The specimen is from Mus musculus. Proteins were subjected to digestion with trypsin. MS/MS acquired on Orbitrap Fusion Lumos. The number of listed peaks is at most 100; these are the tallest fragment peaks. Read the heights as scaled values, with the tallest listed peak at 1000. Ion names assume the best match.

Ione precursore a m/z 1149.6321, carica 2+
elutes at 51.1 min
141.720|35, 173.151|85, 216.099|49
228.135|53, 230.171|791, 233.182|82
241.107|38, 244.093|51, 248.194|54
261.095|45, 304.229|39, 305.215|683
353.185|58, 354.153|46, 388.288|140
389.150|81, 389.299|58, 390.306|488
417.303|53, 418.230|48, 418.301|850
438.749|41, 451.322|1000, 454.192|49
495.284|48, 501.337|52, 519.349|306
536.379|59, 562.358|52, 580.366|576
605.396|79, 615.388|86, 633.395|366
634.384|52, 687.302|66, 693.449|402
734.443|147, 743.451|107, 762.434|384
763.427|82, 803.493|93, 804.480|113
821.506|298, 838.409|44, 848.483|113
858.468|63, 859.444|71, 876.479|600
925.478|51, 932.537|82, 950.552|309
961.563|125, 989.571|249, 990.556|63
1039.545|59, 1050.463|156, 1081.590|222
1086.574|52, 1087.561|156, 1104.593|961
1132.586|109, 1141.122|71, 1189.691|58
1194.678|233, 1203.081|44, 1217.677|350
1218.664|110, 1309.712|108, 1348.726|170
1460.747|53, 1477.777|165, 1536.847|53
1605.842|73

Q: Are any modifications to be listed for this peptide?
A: Yes. The peptide carries the following: a TMTpro tag on the N-terminus and a TMTpro tag on K14.

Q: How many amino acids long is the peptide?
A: The peptide has 14 residues.

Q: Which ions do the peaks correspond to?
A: internal-TN 216.099, internal-NL 228.135, internal-NE 244.093, intact tag 305.215, internal-MEQ 389.150, a1 390.306, b1 418.301, y1 451.322, b2-H2O 501.337, b2 519.349, y2-H2O 562.358, y2 580.366, a3 605.396, b3-H2O 615.388, b3 633.395, y3 693.449, a4 734.443, b4 762.434, y4-H2O 803.493, y4-NH3 804.480, y4 821.506, a5 848.483, b5-H2O 858.468, b5-NH3 859.444, b5 876.479, y5-H2O 932.537, y5 950.552, a6 961.563, b6 989.571, y6 1081.590, b7-H2O 1086.574, b7-NH3 1087.561, b7 1104.593, p-NH3^2 1141.122, y7 1194.678, b8 1217.677, y8 1309.712, b9 1348.726, b10-NH3 1460.747, b10 1477.777, y10 1536.847

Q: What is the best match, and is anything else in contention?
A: [TMTpro]-LTNENLDLMEQLEK[TMTpro]
Confidence in the match: confident, 99%

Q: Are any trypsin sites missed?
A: No missed cleavages.

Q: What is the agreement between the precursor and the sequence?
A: Calculated m/z: 1149.6290; error: +2.7 ppm.

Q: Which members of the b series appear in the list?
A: b1, b2, b3, b4, b5, b6, b7, b8, b9 and b10.